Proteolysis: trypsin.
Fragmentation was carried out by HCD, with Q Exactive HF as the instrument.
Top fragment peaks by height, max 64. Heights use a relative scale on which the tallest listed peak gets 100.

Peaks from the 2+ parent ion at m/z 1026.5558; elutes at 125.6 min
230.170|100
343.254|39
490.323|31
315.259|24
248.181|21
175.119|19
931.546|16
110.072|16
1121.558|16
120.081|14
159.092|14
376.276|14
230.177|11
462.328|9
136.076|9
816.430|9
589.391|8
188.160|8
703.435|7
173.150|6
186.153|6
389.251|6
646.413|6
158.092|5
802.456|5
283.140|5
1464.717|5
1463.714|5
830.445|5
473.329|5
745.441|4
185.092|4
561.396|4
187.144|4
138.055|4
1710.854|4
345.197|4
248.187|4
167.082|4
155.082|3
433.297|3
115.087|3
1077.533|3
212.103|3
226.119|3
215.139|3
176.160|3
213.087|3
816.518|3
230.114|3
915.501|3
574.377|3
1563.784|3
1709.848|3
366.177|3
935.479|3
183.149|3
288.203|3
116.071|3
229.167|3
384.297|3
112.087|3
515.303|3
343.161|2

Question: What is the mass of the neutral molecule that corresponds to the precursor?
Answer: It comes to 2051.097 Da, via (m/z − 1.00728) × 2.

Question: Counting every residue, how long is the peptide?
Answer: It has 16 residues.

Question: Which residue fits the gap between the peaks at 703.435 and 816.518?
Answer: The separation is 113.083, consistent with leucine or isoleucine (L/I) at residue mass 113.084.

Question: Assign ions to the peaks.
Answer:
112.09	imm R-NH3
120.08	imm F
158.09	y1-NH3
159.09	imm W
175.12	y1
187.14	int TL-CO
212.10	int TQ-H2O
215.14	int TL
230.11	int TQ
230.17	tag ion
288.20	y2
315.26	a1
343.16	int GGLD
343.25	b1
389.25	y3
462.33	a2
490.32	b2
561.40	a3
589.39	b3
646.41	b4
703.44	b5
816.52	b6
830.45	y7-H2O
931.55	b7
935.48	y8
1121.56	y9
1463.71	y13
1464.72	y13 13C
1709.85	y15
1710.85	y15 13C

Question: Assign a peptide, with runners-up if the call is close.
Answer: (tmt)-LFVGGLDWSTTQETLR
Reliability: 99%

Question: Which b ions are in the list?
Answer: b1, b2, b3, b4, b5, b6 and b7.

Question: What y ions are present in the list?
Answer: y1, y2, y3, y8, y9, y13 and y15.

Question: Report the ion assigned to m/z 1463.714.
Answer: m/z 1463.714 corresponds to y13, i.e. the last 13 residues (GGLDWSTTQETLR), charge 1+.

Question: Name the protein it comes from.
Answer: DAZ-associated protein 1 (DAZAP1, Q96EP5), residues 12 to 27.